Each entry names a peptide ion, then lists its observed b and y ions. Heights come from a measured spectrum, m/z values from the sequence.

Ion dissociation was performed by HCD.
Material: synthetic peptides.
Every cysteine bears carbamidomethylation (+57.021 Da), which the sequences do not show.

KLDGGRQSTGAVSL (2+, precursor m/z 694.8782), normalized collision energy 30
Peak: 585.815, Intensity: 1000 [b12++]
Peak: 536.281, Intensity: 667 [b11++]
Peak: 629.331, Intensity: 533 [b13++]
Peak: 1147.570, Intensity: 400 [y12]
Peak: 219.134, Intensity: 333 [y2]
Peak: 1032.543, Intensity: 233 [y11]
Peak: 1260.654, Intensity: 167 [y13]
Peak: 357.213, Intensity: 133 [b3]
Peak: 1071.554, Intensity: 133 [b11]
Peak: 242.186, Intensity: 100 [b2]
Peak: 1170.623, Intensity: 100 [b12]
Peak: 132.102, Intensity: 67 [y1]
Peak: 918.500, Intensity: 67 [y9]
Peak: 318.202, Intensity: 33 [y3]
Peak: 500.762, Intensity: 33 [b10++]
Peak: 627.357, Intensity: 33 [b6]
Peak: 1000.517, Intensity: 33 [b10]

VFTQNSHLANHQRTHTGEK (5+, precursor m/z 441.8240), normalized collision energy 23
Peak: 577.287, Intensity: 1000 [y15+++]
Peak: 653.656, Intensity: 812 [y17+++]
Peak: 619.974, Intensity: 729 [y16+++]
Peak: 247.144, Intensity: 250 [b2]
Peak: 510.262, Intensity: 208 [y13+++]
Peak: 639.819, Intensity: 208 [y11++]
Peak: 696.361, Intensity: 188 [y12++]
Peak: 539.273, Intensity: 167 [y14+++]
Peak: 478.749, Intensity: 104 [y8++]
Peak: 571.283, Intensity: 104 [y5]
Peak: 464.576, Intensity: 83 [y12+++]
Peak: 147.113, Intensity: 62 [y1]
Peak: 434.225, Intensity: 62 [y4]
Peak: 547.279, Intensity: 62 [y9++]
Peak: 604.300, Intensity: 62 [y10++]
Peak: 764.890, Intensity: 62 [y13++]
Peak: 865.427, Intensity: 21 [y15++]

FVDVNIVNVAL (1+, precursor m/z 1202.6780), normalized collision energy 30
Peak: 688.366, Intensity: 1000 [b6]
Peak: 362.171, Intensity: 880 [b3]
Peak: 575.282, Intensity: 740 [b5]
Peak: 461.239, Intensity: 420 [b4]
Peak: 1000.546, Intensity: 340 [b9]
Peak: 901.478, Intensity: 280 [b8]
Peak: 247.144, Intensity: 260 [b2]
Peak: 787.435, Intensity: 260 [b7]

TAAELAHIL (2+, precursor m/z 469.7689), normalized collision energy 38
Peak: 173.092, Intensity: 1000 [b2]
Peak: 382.245, Intensity: 490 [y3]
Peak: 132.102, Intensity: 190 [y1]
Peak: 453.282, Intensity: 160 [y4]
Peak: 766.446, Intensity: 160 [y7]
Peak: 244.129, Intensity: 140 [b3]
Peak: 566.366, Intensity: 140 [y5]
Peak: 245.186, Intensity: 120 [y2]
Peak: 695.409, Intensity: 90 [y6]
Peak: 837.483, Intensity: 30 [y8]

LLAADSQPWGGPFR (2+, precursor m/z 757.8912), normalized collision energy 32
Peak: 816.415, Intensity: 1000 [y7]
Peak: 227.175, Intensity: 440 [b2]
Peak: 1288.607, Intensity: 350 [y12]
Peak: 1031.506, Intensity: 250 [y9]
Peak: 1146.533, Intensity: 230 [y10]
Peak: 298.213, Intensity: 220 [b3]
Peak: 1217.570, Intensity: 200 [y11]
Peak: 533.283, Intensity: 150 [y5]
Peak: 944.474, Intensity: 90 [y8]
Peak: 476.262, Intensity: 80 [y4]
Peak: 719.362, Intensity: 70 [y6]
Peak: 175.119, Intensity: 40 [y1]
Peak: 419.240, Intensity: 40 [y3]
Peak: 484.277, Intensity: 40 [b5]
Peak: 369.250, Intensity: 30 [b4]
Peak: 408.711, Intensity: 30 [y7++]
Peak: 516.257, Intensity: 20 [y9++]
Peak: 571.309, Intensity: 20 [b6]
Peak: 699.367, Intensity: 20 [b7]
Peak: 1401.691, Intensity: 10 [y13]

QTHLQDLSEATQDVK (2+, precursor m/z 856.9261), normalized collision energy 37
Peak: 147.113, Intensity: 1000 [y1]
Peak: 246.181, Intensity: 978 [y2]
Peak: 367.172, Intensity: 700 [b3]
Peak: 590.314, Intensity: 467 [y5]
Peak: 1105.537, Intensity: 400 [y10]
Peak: 489.267, Intensity: 378 [y4]
Peak: 877.426, Intensity: 378 [y8]
Peak: 661.352, Intensity: 322 [y6]
Peak: 361.208, Intensity: 289 [y3]
Peak: 480.257, Intensity: 200 [b4]
Peak: 608.315, Intensity: 200 [b5]
Peak: 790.394, Intensity: 200 [y7]
Peak: 230.114, Intensity: 167 [b2]
Peak: 723.342, Intensity: 167 [b6]
Peak: 1233.596, Intensity: 167 [y11]
Peak: 742.373, Intensity: 156 [y13++]

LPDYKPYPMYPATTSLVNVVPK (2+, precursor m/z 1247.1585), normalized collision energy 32
Peak: 244.166, Intensity: 1000 [y2]
Peak: 617.329, Intensity: 670 [b5]
Peak: 326.171, Intensity: 480 [b3]
Peak: 489.234, Intensity: 470 [b4]
Peak: 1268.602, Intensity: 380 [b10]
Peak: 877.445, Intensity: 370 [b7]
Peak: 1876.988, Intensity: 360 [y17]
Peak: 1225.715, Intensity: 270 [y12]
Peak: 1616.872, Intensity: 260 [y15]
Peak: 343.234, Intensity: 190 [y3]
Peak: 1026.511, Intensity: 140 [b18++]
Peak: 556.345, Intensity: 130 [y5]
Peak: 1076.045, Intensity: 130 [b19++]
Peak: 863.413, Intensity: 110 [b15++]
Peak: 1105.539, Intensity: 110 [b9]
Peak: 147.113, Intensity: 100 [y1]
Peak: 211.144, Intensity: 100 [b2]
Peak: 1003.045, Intensity: 100 [y18++]
Peak: 714.382, Intensity: 90 [b6]
Peak: 919.955, Intensity: 90 [b16++]
Peak: 1436.692, Intensity: 80 [b12]
Peak: 1084.577, Intensity: 70 [y19++]
Peak: 956.578, Intensity: 60 [y9]
Peak: 969.490, Intensity: 60 [b17++]
Peak: 442.302, Intensity: 50 [y4]
Peak: 655.414, Intensity: 50 [y6]
Peak: 1388.778, Intensity: 50 [y13]
Peak: 938.997, Intensity: 40 [y17++]
Peak: 1779.935, Intensity: 40 [y16]
Peak: 694.893, Intensity: 30 [y13++]
Peak: 718.850, Intensity: 30 [b12++]
Peak: 1838.903, Intensity: 30 [b16]

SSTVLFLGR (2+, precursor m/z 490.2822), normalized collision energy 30
Peak: 605.377, Intensity: 1000 [y5]
Peak: 492.293, Intensity: 580 [y4]
Peak: 704.445, Intensity: 320 [y6]
Peak: 805.493, Intensity: 200 [y7]
Peak: 345.224, Intensity: 170 [y3]
Peak: 232.140, Intensity: 120 [y2]
Peak: 175.071, Intensity: 80 [b2]
Peak: 276.119, Intensity: 80 [b3]
Peak: 175.119, Intensity: 70 [y1]
Peak: 375.187, Intensity: 60 [b4]
Peak: 303.192, Intensity: 20 [y5++]
Peak: 488.271, Intensity: 10 [b5]
Peak: 892.525, Intensity: 10 [y8]

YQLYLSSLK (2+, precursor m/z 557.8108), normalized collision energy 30
Peak: 823.492, Intensity: 1000 [y7]
Peak: 292.129, Intensity: 550 [b2]
Peak: 710.408, Intensity: 390 [y6]
Peak: 434.261, Intensity: 150 [y4]
Peak: 547.345, Intensity: 150 [y5]
Peak: 405.213, Intensity: 90 [b3]
Peak: 951.551, Intensity: 90 [y8]
Peak: 347.229, Intensity: 60 [y3]
Peak: 147.113, Intensity: 50 [y1]
Peak: 260.197, Intensity: 30 [y2]
Peak: 355.708, Intensity: 20 [y6++]

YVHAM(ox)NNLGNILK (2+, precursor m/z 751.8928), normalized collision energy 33
Peak: 620.827, Intensity: 1000 [y11++]
Peak: 400.198, Intensity: 870 [b3]
Peak: 260.197, Intensity: 530 [y2]
Peak: 147.113, Intensity: 460 [y1]
Peak: 1130.505, Intensity: 400 [b10]
Peak: 1103.588, Intensity: 260 [y10]
Peak: 471.235, Intensity: 250 [b4]
Peak: 544.345, Intensity: 210 [y5]
Peak: 846.356, Intensity: 170 [b7]
Peak: 885.515, Intensity: 170 [y8]
Peak: 1032.551, Intensity: 170 [y9]
Peak: 1016.462, Intensity: 130 [b9]
Peak: 959.440, Intensity: 120 [b8]
Peak: 1243.589, Intensity: 120 [b11]
Peak: 423.682, Intensity: 110 [b7++]
Peak: 373.281, Intensity: 100 [y3]
Peak: 565.756, Intensity: 100 [b10++]
Peak: 618.270, Intensity: 90 [b5]
Peak: 622.298, Intensity: 90 [b11++]
Peak: 480.224, Intensity: 80 [b8++]
Peak: 657.429, Intensity: 80 [y6]
Peak: 670.361, Intensity: 80 [y12++]
Peak: 1240.647, Intensity: 80 [y11]
Peak: 771.472, Intensity: 70 [y7]
Peak: 263.139, Intensity: 60 [b2]
Peak: 487.324, Intensity: 60 [y4]
Peak: 508.735, Intensity: 60 [b9++]
Peak: 732.313, Intensity: 40 [b6]
Peak: 1356.673, Intensity: 30 [b12]

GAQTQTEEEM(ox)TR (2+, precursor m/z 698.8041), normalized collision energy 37
Peak: 911.378, Intensity: 1000 [y7]
Peak: 129.066, Intensity: 767 [b2]
Peak: 681.287, Intensity: 617 [y5]
Peak: 810.330, Intensity: 583 [y6]
Peak: 257.124, Intensity: 533 [b3]
Peak: 552.245, Intensity: 467 [y4]
Peak: 358.172, Intensity: 433 [b4]
Peak: 1140.484, Intensity: 417 [y9]
Peak: 1039.436, Intensity: 350 [y8]
Peak: 276.167, Intensity: 283 [y2]
Peak: 423.202, Intensity: 283 [y3]
Peak: 175.119, Intensity: 267 [y1]
Peak: 486.231, Intensity: 33 [b5]

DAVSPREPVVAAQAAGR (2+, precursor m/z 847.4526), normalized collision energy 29
Peak: 789.939, Intensity: 1000 [y16++]
Peak: 939.537, Intensity: 110 [y10]
Peak: 661.370, Intensity: 100 [y13++]
Peak: 696.367, Intensity: 70 [b14++]
Peak: 1068.580, Intensity: 50 [y11]
Peak: 175.119, Intensity: 40 [y1]
Peak: 644.347, Intensity: 40 [y7]
Peak: 755.368, Intensity: 40 [b7]
Peak: 1050.558, Intensity: 40 [b10]
Peak: 286.140, Intensity: 30 [b3]
Peak: 373.172, Intensity: 30 [b4]
Peak: 626.326, Intensity: 30 [b6]
Peak: 704.886, Intensity: 30 [y14++]
Peak: 1192.632, Intensity: 30 [b12]
Peak: 1320.691, Intensity: 30 [b13]
Peak: 1391.728, Intensity: 30 [b14]
Peak: 1519.786, Intensity: 30 [b16]
Peak: 187.071, Intensity: 20 [b2]
Peak: 525.783, Intensity: 20 [b10++]
Peak: 561.301, Intensity: 20 [b11++]
Peak: 596.820, Intensity: 20 [b12++]
Peak: 754.421, Intensity: 20 [y15++]
Peak: 951.489, Intensity: 20 [b9]
Peak: 1121.595, Intensity: 20 [b11]
Peak: 660.849, Intensity: 10 [b13++]
Peak: 743.416, Intensity: 10 [y8]

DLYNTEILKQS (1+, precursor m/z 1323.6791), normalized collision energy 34
Peak: 736.315, Intensity: 1000 [b6]
Peak: 362.203, Intensity: 687 [y3]
Peak: 607.272, Intensity: 687 [b5]
Peak: 849.399, Intensity: 494 [b7]
Peak: 475.287, Intensity: 446 [y4]
Peak: 392.182, Intensity: 434 [b3]
Peak: 1218.636, Intensity: 361 [b10]
Peak: 506.225, Intensity: 337 [b4]
Peak: 234.108, Intensity: 325 [y2]
Peak: 229.118, Intensity: 289 [b2]
Peak: 588.372, Intensity: 205 [y5]
Peak: 962.483, Intensity: 120 [b8]
Peak: 717.414, Intensity: 72 [y6]
Peak: 818.462, Intensity: 60 [y7]
Peak: 932.505, Intensity: 48 [y8]
Peak: 1090.578, Intensity: 36 [b9]

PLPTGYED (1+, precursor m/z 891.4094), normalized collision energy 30
Peak: 681.273, Intensity: 1000 [y6]
Peak: 211.144, Intensity: 100 [b2]
Peak: 794.357, Intensity: 90 [y7]
Peak: 263.087, Intensity: 70 [y2]
Peak: 584.220, Intensity: 60 [y5]
Peak: 629.329, Intensity: 60 [b6]
Peak: 483.172, Intensity: 40 [y4]
Peak: 758.372, Intensity: 40 [b7]
Peak: 409.245, Intensity: 30 [b4]
Peak: 466.266, Intensity: 30 [b5]
Peak: 308.197, Intensity: 20 [b3]
Peak: 426.151, Intensity: 20 [y3]